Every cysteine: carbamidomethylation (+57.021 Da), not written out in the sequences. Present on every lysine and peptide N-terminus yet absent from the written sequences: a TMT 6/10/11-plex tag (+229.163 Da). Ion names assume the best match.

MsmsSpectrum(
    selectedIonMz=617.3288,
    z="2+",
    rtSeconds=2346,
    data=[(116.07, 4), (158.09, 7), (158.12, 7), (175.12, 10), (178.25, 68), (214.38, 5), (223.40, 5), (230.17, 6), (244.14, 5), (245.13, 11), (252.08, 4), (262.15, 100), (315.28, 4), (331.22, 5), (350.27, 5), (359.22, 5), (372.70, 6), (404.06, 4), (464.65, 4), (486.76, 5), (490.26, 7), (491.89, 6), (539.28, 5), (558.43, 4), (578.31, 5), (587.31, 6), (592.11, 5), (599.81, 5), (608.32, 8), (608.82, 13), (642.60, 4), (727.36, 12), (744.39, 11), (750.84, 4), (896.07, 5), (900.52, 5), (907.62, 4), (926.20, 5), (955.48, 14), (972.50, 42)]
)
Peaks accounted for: 158.09 = y1-NH3, 175.12 = y1, 230.17 = whole tag, 244.14 = y2-H2O, 245.13 = y2-NH3, 262.15 = y2, 331.22 = a1, 359.22 = b1, 372.70 = b4^2, 486.76 = b6^2, 490.26 = y4, 608.32 = parent-H2O^2, 608.82 = parent-NH3^2, 727.36 = b4-NH3, 744.39 = b4, 955.48 = b6-NH3, 972.50 = b6
Peptide call: ERNDLDSR
Estimated probability: 0.90
Alternative assignments: none
Modifications: only the fixed ones
Bonds covered: 4 of 7
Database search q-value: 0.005
From protein: CoA-substrate-specific enzyme activase (Dhaf_3911, B8FSD8)
Location: 50-57
Protein's organism: Desulfitobacterium hafniense
Precursor neutral mass: 1232.643 Da
Stretches of unproven order: R2-D4, L5-D6

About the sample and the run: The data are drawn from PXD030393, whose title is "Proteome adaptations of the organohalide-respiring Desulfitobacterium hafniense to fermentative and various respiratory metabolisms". The sample derives from Desulfitobacterium hafniense DCB-2. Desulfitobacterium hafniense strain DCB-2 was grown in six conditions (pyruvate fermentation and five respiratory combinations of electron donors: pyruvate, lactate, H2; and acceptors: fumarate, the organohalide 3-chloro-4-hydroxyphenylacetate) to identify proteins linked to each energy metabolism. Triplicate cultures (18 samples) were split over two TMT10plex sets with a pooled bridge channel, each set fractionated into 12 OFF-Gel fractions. Recorded for this sample: strain: DCB-2; material: cells; extract: OFF-Gel peptide fraction; fraction: 02. The digestion used trypsin. For these measurements the instrument was Orbitrap Fusion Lumos and fragmentation was done by HCD.